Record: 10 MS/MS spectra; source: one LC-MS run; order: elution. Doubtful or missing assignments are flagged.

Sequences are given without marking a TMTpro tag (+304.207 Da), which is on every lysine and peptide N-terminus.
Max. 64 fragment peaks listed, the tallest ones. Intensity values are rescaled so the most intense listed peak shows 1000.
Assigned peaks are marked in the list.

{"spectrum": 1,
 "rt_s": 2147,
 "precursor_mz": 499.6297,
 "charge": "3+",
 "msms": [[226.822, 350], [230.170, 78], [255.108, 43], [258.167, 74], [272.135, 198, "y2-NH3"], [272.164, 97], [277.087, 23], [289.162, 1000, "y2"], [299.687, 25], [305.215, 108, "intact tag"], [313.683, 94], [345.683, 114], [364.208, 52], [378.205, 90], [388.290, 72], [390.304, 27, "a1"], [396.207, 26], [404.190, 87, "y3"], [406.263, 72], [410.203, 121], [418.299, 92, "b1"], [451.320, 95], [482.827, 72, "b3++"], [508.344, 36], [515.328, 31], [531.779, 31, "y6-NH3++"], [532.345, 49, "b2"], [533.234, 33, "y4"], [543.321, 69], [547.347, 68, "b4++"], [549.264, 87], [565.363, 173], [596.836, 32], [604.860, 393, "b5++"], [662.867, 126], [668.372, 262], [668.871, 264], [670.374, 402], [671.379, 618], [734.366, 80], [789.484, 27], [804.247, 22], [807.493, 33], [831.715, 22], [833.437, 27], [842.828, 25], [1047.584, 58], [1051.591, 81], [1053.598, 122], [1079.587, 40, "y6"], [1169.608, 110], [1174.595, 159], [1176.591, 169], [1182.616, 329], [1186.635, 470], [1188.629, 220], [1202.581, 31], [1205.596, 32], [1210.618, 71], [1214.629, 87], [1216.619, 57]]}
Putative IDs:
  LNKEDNR (50%)

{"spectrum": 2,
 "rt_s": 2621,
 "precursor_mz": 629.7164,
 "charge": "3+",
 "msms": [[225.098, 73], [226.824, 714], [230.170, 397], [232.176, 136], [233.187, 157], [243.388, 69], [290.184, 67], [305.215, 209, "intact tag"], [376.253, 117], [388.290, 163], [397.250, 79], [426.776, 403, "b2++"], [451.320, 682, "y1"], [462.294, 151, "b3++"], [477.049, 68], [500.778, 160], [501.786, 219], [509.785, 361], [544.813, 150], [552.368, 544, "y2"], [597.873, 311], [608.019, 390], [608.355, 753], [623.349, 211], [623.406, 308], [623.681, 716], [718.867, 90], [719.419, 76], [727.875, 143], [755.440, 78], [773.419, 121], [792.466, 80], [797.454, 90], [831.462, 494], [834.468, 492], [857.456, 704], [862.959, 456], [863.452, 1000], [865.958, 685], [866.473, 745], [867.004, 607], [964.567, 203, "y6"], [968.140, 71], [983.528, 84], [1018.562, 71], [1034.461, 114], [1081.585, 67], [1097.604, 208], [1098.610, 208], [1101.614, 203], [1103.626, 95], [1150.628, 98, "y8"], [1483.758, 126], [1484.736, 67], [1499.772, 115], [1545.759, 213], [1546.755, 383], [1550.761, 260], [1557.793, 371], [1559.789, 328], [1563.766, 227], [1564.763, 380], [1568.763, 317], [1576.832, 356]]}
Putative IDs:
  KDAPSEVTK (65%)

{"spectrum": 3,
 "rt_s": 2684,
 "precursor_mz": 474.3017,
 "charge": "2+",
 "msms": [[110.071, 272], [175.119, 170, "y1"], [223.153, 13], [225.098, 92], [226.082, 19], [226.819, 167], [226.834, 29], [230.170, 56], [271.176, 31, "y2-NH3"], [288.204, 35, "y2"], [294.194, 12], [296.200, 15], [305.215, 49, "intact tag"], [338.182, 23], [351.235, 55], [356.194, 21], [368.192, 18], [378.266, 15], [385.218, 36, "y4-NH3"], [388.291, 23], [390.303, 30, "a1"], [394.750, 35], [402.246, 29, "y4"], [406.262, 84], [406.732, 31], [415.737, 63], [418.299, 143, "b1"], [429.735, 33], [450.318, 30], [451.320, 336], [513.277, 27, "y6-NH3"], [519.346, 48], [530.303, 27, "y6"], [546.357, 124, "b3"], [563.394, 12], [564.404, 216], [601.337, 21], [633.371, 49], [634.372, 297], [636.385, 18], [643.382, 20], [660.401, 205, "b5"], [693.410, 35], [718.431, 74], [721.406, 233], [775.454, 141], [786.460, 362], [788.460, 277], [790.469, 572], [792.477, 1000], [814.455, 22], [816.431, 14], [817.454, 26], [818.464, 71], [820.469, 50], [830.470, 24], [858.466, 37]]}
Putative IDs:
  LGAGGIR (35%)

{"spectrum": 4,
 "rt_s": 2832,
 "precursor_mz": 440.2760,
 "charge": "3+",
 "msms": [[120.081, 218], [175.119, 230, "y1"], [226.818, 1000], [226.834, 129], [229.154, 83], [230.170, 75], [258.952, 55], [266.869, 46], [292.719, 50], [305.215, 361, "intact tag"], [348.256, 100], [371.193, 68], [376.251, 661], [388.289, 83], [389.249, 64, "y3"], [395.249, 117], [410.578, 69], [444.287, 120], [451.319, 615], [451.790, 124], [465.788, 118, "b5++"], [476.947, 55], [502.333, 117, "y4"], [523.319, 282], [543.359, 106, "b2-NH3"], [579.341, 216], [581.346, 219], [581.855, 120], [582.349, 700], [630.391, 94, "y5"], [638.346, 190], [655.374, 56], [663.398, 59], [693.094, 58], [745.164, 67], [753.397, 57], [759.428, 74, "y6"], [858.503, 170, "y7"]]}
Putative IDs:
  RVEQLITR (90%)
Chemical formula: C51[13C]7H104N16[15N]2O16 | Precursor mass error: +0.6 ppm | Bonds covered: 6 of 7 | Residues whose order the peaks leave open: I6-T7

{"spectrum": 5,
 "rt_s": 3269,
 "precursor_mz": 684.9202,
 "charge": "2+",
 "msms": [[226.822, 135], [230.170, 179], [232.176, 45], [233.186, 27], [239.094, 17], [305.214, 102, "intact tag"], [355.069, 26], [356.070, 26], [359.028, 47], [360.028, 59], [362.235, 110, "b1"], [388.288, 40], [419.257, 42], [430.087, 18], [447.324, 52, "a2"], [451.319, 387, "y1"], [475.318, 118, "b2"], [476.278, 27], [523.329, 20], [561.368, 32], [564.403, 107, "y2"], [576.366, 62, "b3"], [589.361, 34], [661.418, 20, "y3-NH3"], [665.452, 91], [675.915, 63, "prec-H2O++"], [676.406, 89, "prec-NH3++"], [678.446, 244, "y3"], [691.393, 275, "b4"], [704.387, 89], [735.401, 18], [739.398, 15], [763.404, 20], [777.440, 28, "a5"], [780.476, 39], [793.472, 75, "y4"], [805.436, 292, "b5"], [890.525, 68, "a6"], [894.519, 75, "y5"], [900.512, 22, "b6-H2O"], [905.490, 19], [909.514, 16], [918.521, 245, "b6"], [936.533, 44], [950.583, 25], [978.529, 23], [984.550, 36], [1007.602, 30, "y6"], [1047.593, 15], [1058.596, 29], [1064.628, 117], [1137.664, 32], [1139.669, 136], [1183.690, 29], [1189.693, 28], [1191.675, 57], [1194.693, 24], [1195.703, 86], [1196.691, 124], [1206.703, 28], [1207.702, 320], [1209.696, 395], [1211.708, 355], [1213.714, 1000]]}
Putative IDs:
  GLTDNIK (95%)
Chemical formula: C48[13C]14H107N11[15N]4O18 | Precursor mass error: -0.8 ppm | Bonds covered: 6 of 6 | Residues whose order the peaks leave open: none

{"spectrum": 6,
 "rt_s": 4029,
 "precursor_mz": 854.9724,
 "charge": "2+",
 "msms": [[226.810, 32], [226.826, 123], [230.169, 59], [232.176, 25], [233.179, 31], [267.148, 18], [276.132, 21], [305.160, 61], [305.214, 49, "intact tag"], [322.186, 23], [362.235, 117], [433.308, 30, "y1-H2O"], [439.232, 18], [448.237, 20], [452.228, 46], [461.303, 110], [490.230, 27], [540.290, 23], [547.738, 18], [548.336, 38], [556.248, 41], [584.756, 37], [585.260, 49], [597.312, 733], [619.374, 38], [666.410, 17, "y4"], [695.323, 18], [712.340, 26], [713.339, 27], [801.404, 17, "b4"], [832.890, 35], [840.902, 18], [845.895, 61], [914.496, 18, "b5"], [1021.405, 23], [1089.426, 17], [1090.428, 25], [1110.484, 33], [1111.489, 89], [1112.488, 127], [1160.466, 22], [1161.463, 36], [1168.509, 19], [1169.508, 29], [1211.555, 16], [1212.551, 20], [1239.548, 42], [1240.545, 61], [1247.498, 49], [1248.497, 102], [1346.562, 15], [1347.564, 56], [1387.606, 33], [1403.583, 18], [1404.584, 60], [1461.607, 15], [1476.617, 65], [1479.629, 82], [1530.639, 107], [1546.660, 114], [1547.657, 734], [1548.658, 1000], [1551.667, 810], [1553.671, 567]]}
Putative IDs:
  YGFEIEGTGK (30%)

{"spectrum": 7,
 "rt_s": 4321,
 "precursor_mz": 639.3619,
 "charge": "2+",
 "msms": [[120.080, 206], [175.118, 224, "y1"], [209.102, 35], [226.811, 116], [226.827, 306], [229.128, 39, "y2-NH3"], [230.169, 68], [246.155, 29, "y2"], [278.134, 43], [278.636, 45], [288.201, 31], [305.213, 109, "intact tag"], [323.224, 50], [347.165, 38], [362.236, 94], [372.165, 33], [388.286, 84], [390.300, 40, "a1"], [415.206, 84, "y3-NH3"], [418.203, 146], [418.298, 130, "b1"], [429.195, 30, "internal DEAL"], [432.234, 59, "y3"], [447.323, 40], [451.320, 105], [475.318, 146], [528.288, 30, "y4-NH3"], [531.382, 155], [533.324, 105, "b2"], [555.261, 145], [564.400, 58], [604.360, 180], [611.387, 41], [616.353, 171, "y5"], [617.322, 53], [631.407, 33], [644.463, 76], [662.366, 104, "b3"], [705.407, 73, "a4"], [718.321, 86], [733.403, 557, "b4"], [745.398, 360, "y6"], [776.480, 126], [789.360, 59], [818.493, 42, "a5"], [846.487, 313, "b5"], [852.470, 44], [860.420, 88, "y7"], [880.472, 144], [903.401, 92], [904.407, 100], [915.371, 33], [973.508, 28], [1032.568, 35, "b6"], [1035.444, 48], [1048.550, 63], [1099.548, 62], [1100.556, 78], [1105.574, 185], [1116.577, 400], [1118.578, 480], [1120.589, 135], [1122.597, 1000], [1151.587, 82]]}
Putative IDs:
  LDEALWAR (90%)
Chemical formula: C52[13C]7H93N13[15N]2O16 | Precursor mass error: -0.6 ppm | Bonds covered: 7 of 7 | Residues whose order the peaks leave open: none
Looks chimeric with: GLEEFMNAYHAGDR, 3+, precursor 638.64. Ions: 347.165 (y3), 418.203 (y4), 475.318 (b2), 555.261 (y5), 604.360 (b3), 718.321 (y6), 789.360 (y7), 880.472 (b5), 903.401 (y8)

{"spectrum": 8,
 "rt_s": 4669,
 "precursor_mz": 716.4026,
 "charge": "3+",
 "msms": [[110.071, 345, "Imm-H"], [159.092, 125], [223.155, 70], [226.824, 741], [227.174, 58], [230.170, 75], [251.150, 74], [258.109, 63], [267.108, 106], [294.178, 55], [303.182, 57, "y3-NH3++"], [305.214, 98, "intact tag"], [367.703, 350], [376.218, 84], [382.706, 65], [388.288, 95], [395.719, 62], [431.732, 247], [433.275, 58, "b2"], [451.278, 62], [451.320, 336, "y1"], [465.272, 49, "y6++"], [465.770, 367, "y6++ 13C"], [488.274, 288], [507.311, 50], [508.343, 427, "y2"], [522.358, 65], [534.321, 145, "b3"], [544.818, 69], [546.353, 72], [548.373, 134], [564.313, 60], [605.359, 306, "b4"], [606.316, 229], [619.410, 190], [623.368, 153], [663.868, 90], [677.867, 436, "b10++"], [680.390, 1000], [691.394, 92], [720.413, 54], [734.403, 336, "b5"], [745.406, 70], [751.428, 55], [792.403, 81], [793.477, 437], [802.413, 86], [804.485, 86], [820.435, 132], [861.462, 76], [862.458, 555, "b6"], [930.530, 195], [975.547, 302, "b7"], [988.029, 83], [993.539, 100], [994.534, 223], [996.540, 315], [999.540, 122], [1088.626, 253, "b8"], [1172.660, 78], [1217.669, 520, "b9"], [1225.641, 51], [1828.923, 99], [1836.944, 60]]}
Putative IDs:
  GATAEQLLEHLGNGK selected as M+1 (90%)
Chemical formula: C81[13C]14H158N22[15N]4O29 | Bonds covered: 11 of 14 | Residues whose order the peaks leave open: G1-A2, L11-N13

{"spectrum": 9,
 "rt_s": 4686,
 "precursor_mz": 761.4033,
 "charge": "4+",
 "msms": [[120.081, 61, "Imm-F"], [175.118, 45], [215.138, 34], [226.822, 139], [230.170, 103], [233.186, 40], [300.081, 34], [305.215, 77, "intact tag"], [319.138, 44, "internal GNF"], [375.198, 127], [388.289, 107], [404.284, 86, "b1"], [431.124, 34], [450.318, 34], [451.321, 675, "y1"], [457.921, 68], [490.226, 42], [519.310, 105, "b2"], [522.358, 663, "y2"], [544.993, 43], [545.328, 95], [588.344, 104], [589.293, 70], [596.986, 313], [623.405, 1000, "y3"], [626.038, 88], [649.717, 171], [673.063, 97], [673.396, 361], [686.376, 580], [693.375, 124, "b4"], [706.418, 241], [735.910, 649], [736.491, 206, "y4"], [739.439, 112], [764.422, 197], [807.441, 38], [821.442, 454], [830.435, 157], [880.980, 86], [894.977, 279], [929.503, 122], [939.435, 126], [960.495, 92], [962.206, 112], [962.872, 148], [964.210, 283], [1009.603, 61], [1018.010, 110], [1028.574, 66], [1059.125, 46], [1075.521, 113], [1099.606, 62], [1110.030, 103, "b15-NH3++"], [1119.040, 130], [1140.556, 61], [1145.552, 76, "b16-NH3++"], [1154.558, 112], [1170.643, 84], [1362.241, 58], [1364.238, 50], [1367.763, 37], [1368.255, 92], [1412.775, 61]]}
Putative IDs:
  VDSSMNKVGNFMDDSAITAK (90%)
Chemical formula: C112[13C]21H219N27[15N]6O42S2 | Precursor mass error: -4.7 ppm | Bonds covered: 7 of 19 | Residues whose order the peaks leave open: M5-A16

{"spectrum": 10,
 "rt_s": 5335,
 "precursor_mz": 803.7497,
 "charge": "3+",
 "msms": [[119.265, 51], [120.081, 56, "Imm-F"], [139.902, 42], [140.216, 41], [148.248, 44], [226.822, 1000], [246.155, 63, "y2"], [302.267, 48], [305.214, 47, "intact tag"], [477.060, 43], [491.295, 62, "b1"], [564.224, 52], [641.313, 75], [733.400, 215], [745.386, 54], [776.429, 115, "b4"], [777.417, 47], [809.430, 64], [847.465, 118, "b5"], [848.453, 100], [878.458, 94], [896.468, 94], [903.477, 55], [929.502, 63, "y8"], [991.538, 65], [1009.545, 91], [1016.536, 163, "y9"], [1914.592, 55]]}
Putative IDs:
  WLGDAFDNGISAEQLIEAR (90%)
Chemical formula: C101[13C]7H166N26[15N]2O34 | Precursor mass error: -1.0 ppm | Bonds covered: 6 of 18 | Residues whose order the peaks leave open: L2-D4, F6-I10, A12-E17, A18-R19

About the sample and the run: The protease used was trypsin. Recorded on Orbitrap Fusion Lumos.